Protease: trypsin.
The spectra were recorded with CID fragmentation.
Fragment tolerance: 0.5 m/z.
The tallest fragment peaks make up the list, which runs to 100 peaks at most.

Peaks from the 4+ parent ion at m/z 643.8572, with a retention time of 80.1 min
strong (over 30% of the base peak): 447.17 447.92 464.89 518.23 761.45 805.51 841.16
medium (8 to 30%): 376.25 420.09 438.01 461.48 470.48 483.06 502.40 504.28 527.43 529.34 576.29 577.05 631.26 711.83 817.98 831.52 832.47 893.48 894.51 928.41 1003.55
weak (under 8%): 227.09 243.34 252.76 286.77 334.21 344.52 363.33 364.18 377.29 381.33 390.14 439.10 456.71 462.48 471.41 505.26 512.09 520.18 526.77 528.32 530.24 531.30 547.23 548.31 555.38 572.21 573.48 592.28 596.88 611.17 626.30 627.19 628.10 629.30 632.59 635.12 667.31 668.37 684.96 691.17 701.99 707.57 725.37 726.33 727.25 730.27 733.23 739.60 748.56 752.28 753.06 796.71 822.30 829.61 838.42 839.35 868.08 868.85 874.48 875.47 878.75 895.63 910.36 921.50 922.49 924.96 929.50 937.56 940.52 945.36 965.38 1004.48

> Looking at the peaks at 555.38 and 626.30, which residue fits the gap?
The peaks are 70.92 apart, matching alanine (A) with residue mass 71.04.

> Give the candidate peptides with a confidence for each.
#1 [TMT6plex]-NPNAVLTLVDDNLAPEYQK[TMT6plex]	confident, 99%

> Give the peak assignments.
ion	m/z
y1	376.25
y2	504.28
y3	667.31
y5	893.48
y5^2+	447.17
y6^2+	483.06
y10^2+	711.83
b3	555.38
b4	626.30
b5	725.37
b6	838.42
b7^2+	470.48
b9^2+	576.29
b14-H2O^2+	831.52
y1 isotope	377.29
b4 isotope	627.19
b5 isotope	726.33
y5 isotope	894.51

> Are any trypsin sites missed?
Count: 0.